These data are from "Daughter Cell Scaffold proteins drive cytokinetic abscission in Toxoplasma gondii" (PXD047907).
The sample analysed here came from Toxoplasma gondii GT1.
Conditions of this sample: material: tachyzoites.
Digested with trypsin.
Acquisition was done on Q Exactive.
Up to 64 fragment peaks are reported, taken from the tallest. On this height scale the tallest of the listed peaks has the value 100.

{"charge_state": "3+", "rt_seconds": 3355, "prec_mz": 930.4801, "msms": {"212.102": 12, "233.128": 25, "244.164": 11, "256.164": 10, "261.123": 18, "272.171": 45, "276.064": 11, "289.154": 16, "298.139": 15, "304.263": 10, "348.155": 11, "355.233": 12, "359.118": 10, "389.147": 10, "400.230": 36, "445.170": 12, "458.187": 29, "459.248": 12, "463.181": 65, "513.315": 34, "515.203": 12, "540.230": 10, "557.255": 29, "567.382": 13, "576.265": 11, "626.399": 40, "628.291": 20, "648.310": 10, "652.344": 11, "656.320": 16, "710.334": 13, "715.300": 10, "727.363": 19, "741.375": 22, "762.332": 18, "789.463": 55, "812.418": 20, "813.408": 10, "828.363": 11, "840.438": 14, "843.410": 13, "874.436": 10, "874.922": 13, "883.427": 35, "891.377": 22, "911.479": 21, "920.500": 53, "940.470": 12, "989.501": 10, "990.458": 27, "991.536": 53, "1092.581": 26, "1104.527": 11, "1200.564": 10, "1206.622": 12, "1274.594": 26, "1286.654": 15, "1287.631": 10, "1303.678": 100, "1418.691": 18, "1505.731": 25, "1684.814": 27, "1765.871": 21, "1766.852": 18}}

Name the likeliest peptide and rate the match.
VDENVVAIALPYSDPNTAMYIIQPR (confident, 99%)

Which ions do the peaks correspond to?
int(PN) = 212.102 | int(PY-CO) = 233.128 | int(AIA) = 256.164 | int(PY) = 261.123 | y2 = 272.171 | int(PYS) = 348.155 | int(IIQ) = 355.233 | int(DEN) = 359.118 | y3 = 400.230 | b4 = 458.187 | int(PYSD) = 463.181 | y4 = 513.315 | b5-NH3 = 540.230 | b5 = 557.255 | y5 = 626.399 | y11^2 = 652.344 | b6 = 656.320 | b7-NH3 = 710.334 | b7 = 727.363 | y6 = 789.463 | b8 = 840.438 | y15-H2O^2 = 874.436 | y15-NH3^2 = 874.922 | y15^2 = 883.427 | b9 = 911.479 | y7 = 920.500 | y8 = 991.536 | y9 = 1092.581 | y10 = 1206.622 | y11-NH3 = 1286.654 | y11 = 1303.678 | y12 = 1418.691 | y13 = 1505.731 | y15 = 1765.871

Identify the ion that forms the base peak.
Peak at m/z 1303.678, assigned y11: the last 11 residues (PNTAMYIIQPR), charge 1+.

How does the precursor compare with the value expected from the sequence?
+2.8 ppm, based on a calculated m/z of 930.4775.

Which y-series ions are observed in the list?
y2, y3, y4, y5, y6, y7, y8, y9, y10, y11, y12, y13 and y15.

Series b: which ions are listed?
b4, b5, b6, b7, b8 and b9.